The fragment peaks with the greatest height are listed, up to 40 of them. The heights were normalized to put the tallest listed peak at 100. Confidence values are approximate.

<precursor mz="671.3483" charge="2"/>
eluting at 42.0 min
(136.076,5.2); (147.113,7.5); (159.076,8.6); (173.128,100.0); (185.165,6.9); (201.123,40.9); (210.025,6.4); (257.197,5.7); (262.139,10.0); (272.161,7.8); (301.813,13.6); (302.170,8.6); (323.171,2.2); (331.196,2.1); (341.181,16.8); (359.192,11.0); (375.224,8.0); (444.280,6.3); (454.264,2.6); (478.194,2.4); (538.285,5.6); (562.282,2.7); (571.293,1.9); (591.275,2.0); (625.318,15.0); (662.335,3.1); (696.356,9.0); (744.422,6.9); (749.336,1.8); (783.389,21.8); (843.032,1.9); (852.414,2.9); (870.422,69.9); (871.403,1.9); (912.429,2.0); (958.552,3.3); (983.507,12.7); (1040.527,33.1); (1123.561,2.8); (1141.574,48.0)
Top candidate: SITGLSSASYIDK - 0.99
Error: -0.2 ppm | Intensity explained: 87% | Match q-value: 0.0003 | Protein's organism: Sordaria macrospora
Fragment ions: [(136.076, "immonium Y"), (147.113, "y1"), (159.076, "internal-TG"), (173.128, "a2"), (201.123, "b2"), (262.139, "y2"), (272.161, "internal-ITG"), (302.170, "b3"), (331.196, "a4"), (341.181, "b4-H2O"), (359.192, "b4"), (375.224, "y3"), (454.264, "b5-H2O"), (538.285, "y4"), (562.282, "y11-H2O^2+"), (571.293, "y11^2+"), (625.318, "y5"), (696.356, "y6"), (783.389, "y7"), (852.414, "y8-H2O"), (870.422, "y8"), (983.507, "y9"), (1040.527, "y10"), (1123.561, "y11-H2O"), (1141.574, "y11")]

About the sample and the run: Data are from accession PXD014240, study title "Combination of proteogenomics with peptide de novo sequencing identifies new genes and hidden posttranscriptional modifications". The sample analysed here came from Sordaria macrospora. Experimental condition: strain: R19027 (wild type); genotype: wild type; genome: PRJNA391581; material: mycelium; time: 7 days; medium: BMM liquid medium; method: trypsin digestion, pH 8. The digest was prepared with trypsin.